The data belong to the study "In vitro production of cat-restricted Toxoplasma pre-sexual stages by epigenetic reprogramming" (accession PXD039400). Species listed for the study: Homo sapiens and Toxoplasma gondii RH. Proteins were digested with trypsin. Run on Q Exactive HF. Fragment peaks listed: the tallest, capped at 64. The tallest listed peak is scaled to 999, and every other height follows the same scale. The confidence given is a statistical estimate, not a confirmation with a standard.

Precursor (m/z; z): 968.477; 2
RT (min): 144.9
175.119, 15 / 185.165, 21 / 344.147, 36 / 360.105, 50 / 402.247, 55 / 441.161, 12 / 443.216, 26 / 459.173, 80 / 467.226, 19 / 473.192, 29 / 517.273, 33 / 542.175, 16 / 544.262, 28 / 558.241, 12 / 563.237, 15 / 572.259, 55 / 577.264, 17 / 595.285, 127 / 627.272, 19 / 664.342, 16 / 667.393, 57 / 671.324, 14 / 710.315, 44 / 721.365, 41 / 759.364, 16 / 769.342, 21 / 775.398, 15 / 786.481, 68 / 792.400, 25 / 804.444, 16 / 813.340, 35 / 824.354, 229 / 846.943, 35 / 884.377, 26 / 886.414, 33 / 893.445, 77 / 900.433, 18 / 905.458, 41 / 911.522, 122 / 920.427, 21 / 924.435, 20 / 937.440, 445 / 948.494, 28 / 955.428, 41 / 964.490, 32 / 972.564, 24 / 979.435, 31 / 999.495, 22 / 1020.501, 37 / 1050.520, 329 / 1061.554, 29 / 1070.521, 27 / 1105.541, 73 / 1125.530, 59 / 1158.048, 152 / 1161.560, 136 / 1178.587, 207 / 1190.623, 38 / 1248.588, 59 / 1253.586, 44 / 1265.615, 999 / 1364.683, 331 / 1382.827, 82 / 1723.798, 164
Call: VIDDEVSQIINDQYER (0.90)
Elemental formula: C82H130N22O32; Explained intensity: 70%; Backbone bonds with an ion: 12 of 15; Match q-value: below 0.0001; Taxon: Toxoplasma gondii; Stretches of unproven order: V1-I2, Y14-E15
Peak labels:
175.119, 15 "y1" / 185.165, 21 "a2" / 344.147, 36 "int(IDD)" / 360.105, 50 "int(DDE)" / 402.247, 55 "n/a" / 441.161, 12 "n/a" / 443.216, 26 "b4" / 459.173, 80 "int(DDEV)" / 467.226, 19 "y3" / 473.192, 29 "int(IDDE)" / 517.273, 33 "n/a" / 542.175, 16 "n/a" / 544.262, 28 "a5" / 558.241, 12 "n/a" / 563.237, 15 "n/a" / 572.259, 55 "b5" / 577.264, 17 "y4-H2O" / 595.285, 127 "y4" / 627.272, 19 "n/a" / 664.342, 16 "n/a" / 667.393, 57 "n/a" / 671.324, 14 "b6" / 710.315, 44 "y5" / 721.365, 41 "n/a" / 759.364, 16 "n/a" / 769.342, 21 "n/a" / 775.398, 15 "n/a" / 786.481, 68 "n/a" / 792.400, 25 "n/a" / 804.444, 16 "n/a" / 813.340, 35 "n/a" / 824.354, 229 "y6" / 846.943, 35 "n/a" / 884.377, 26 "n/a" / 886.414, 33 "b8" / 893.445, 77 "n/a" / 900.433, 18 "n/a" / 905.458, 41 "n/a" / 911.522, 122 "n/a" / 920.427, 21 "y7-NH3" / 924.435, 20 "n/a" / 937.440, 445 "y7" / 948.494, 28 "n/a" / 955.428, 41 "n/a" / 964.490, 32 "n/a" / 972.564, 24 "n/a" / 979.435, 31 "n/a" / 999.495, 22 "b9" / 1020.501, 37 "n/a" / 1050.520, 329 "y8" / 1061.554, 29 "n/a" / 1070.521, 27 "n/a" / 1105.541, 73 "n/a" / 1125.530, 59 "n/a" / 1158.048, 152 "n/a" / 1161.560, 136 "y9-NH3" / 1178.587, 207 "y9" / 1190.623, 38 "n/a" / 1248.588, 59 "y10-NH3" / 1253.586, 44 "n/a" / 1265.615, 999 "y10" / 1364.683, 331 "y11" / 1382.827, 82 "n/a" / 1723.798, 164 "y14"